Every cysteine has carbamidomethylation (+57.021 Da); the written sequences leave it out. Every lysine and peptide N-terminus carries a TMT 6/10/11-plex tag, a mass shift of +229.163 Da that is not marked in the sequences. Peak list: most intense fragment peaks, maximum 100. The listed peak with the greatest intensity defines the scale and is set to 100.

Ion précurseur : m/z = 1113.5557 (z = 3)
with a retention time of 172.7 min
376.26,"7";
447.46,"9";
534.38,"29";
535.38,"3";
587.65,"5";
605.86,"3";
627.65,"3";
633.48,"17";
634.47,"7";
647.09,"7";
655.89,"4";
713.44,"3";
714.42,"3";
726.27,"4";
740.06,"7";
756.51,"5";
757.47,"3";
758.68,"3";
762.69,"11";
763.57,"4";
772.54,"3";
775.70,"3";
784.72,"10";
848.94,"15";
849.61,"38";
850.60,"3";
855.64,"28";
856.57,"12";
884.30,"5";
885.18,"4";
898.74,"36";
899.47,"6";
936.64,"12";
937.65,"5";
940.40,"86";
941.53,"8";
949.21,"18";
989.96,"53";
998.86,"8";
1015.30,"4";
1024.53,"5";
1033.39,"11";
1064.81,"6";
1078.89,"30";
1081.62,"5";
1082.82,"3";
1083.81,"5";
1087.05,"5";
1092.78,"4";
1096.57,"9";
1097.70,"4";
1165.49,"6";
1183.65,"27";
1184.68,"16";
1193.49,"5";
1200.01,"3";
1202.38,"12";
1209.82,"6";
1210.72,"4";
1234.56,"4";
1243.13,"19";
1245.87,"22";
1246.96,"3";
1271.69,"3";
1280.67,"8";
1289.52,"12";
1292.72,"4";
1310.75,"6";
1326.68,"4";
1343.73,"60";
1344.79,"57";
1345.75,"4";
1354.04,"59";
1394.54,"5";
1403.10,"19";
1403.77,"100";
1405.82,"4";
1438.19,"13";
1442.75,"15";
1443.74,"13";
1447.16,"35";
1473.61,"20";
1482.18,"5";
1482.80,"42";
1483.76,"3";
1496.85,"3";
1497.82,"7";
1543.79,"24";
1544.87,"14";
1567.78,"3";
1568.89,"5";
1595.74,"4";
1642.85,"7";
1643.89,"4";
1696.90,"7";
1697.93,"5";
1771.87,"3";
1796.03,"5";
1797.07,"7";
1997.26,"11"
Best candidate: HFIEVPEGATWAEVTVCSCSSEVSAK
Match confidence: 0.99
PTMs: only the fixed ones | Calculated mass: 3337.6365 Da | Matched intensity: 60% | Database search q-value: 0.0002 | From protein: Tripeptidyl-peptidase 2 (TPP2, P29144) | Position in protein: 662-687 | Organism: Homo sapiens | Precursor neutral mass: 3337.645 Da
Matched peaks: y1 376.26 | y2 447.46 | y3 534.38 | y3 iso1 535.38 | y4 633.48 | y4 iso1 634.47 | b10++ 655.89 | b4 756.51 | b4 iso1 757.47 | y5 762.69 | y5 iso1 763.57 | y12++ 772.54 | b12++ 784.72 | b13++ 848.94 | y6 849.61 | y6 iso1 850.60 | b5 855.64 | b5 iso1 856.57 | b14++ 898.74 | y7 936.64 | y7 iso1 937.65 | b15++ 949.21 | b16++ 998.86 | b17++ 1078.89 | b7 1081.62 | y8 1096.57 | y8 iso1 1097.70 | y9 1183.65 | y9 iso1 1184.68 | b19++ 1202.38 | b9 1209.82 | b9 iso1 1210.72 | b20++ 1245.87 | b21++ 1289.52 | b10 1310.75 | y10-NH3 1326.68 | y10 1343.73 | y10 iso1 1344.79 | b22++ 1354.04 | b23++ 1403.10 | y11 1442.75 | y11 iso1 1443.74 | b24++ 1447.16 | b25++ 1482.18 | b11 1496.85 | y12 1543.79 | y12 iso1 1544.87 | b12 1567.78 | y13 1642.85 | y13 iso1 1643.89 | b13 1696.90 | b13 iso1 1697.93 | y14 1771.87 | b14 1796.03

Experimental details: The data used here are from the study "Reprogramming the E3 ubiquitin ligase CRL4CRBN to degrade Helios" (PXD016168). Derived from Homo sapiens. The proteins had been digested by trypsin. Fragmentation by CID; spectra measured on Orbitrap Fusion Lumos. MS2 resolution: low (0.5 m/z tolerance).